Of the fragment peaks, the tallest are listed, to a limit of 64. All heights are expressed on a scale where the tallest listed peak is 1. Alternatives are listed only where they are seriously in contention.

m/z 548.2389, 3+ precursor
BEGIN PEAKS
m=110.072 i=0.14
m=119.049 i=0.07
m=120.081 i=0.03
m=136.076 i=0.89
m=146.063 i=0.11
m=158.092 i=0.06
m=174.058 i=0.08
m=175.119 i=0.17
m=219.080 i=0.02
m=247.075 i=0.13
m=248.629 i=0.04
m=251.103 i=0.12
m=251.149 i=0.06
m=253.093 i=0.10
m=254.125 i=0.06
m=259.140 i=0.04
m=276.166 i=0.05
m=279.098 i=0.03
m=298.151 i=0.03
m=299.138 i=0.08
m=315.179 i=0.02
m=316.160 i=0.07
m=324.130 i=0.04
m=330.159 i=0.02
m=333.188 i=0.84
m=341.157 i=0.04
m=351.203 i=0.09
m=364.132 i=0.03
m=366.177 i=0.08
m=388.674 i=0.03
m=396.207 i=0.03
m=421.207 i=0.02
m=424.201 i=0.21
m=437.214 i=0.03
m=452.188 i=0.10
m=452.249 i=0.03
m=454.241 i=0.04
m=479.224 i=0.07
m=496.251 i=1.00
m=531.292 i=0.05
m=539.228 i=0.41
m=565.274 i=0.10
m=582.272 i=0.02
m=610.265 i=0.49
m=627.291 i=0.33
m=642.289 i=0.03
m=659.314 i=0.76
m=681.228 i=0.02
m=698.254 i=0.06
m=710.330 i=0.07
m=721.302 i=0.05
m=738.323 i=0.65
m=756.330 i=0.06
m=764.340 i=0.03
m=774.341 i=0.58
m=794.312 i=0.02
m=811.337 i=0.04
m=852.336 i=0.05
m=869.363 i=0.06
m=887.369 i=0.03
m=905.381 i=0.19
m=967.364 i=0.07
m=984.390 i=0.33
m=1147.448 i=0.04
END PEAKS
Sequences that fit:
1) (+42.01)-MIHDAQMDYYGTR 99%
Molecular formula: C70H103N19O23S2 | Monoisotopic mass: 1641.6916 Da | Matched intensity: 88% | Protein match: Protein SEC13 homolog (SEC13, P55735) | Taxon: Homo sapiens | Observed mass: 1641.695 Da | Residues the ladder does not order: I2-H3
Labelled peaks: y1 at 175.119; y2 at 276.166; y3 at 333.188; y4 at 496.251; y4^2+ at 248.629; y5 at 659.314; y5^2+ at 330.159; y6 at 774.341; y7 at 905.381; b1 at 174.058; b3 at 424.201; b4 at 539.228; b5 at 610.265; b6 at 738.323; b7 at 869.363; b8 at 984.390; b9 at 1147.448; y1-NH3 at 158.092; y2-NH3 at 259.140; y3-H2O at 315.179; y3-NH3 at 316.160; y4-NH3 at 479.224; y5-NH3 at 642.289; y6-H2O at 756.330; y7-H2O at 887.369; b6-NH3 at 721.302; b7-NH3 at 852.336; b8-NH3 at 967.364; a1 at 146.063; a3 at 396.207; a5 at 582.272; a6 at 710.330; internal-MD-CO at 219.080; internal-MD at 247.075; internal-DY-CO at 251.103; internal-IH at 251.149; internal-HD at 253.093; internal-DY at 279.098; internal-HDA at 324.130; internal-IHD at 366.177; internal-IHDA at 437.214; internal-HDAQ at 452.188; H immonium at 110.072; Y immonium at 136.076

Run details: Sample source (organism): Homo sapiens. Fragmentation type: HCD.